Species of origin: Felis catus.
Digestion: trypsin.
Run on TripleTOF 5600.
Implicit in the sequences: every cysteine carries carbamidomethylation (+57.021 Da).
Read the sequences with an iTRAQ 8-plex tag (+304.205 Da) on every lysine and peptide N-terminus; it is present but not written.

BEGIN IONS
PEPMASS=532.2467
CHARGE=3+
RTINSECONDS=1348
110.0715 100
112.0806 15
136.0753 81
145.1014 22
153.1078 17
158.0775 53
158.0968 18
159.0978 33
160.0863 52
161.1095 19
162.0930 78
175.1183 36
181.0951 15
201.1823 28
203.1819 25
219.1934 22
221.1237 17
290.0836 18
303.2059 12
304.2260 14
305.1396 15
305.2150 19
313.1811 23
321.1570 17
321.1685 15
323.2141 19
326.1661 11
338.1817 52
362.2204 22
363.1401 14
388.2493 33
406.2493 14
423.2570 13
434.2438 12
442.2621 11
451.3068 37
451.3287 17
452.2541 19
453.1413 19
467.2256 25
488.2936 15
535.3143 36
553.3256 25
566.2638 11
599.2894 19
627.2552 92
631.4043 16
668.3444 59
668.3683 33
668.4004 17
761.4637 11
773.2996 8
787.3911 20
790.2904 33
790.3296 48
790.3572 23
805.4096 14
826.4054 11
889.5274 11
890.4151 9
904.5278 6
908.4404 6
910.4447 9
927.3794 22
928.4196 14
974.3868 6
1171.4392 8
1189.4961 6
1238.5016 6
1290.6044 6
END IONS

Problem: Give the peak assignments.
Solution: y1 +R = 175.1183, y2 +Y = 338.1817, y3 +E = 467.2256, y4 +C = 627.2552, y5 +Y = 790.3296, y6 +H = 927.3794, y8 +FD = 1189.4961, b2 +TF = 553.3256, b3 +D = 668.3444, b4 +H = 805.4096, y2-NH3 = 321.1570, y5-NH3 = 773.2996, y8-H2O = 1171.4392, b2-H2O = 535.3143, b4-H2O = 787.3911, int. YCE = 453.1413, Imm-H = 110.0715, Imm-Y = 136.0753, intact tag = 305.2150

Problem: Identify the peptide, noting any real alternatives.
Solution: {"TFDHYCEYR": "secure, 99%"}

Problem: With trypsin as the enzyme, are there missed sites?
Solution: Missed cleavages: none.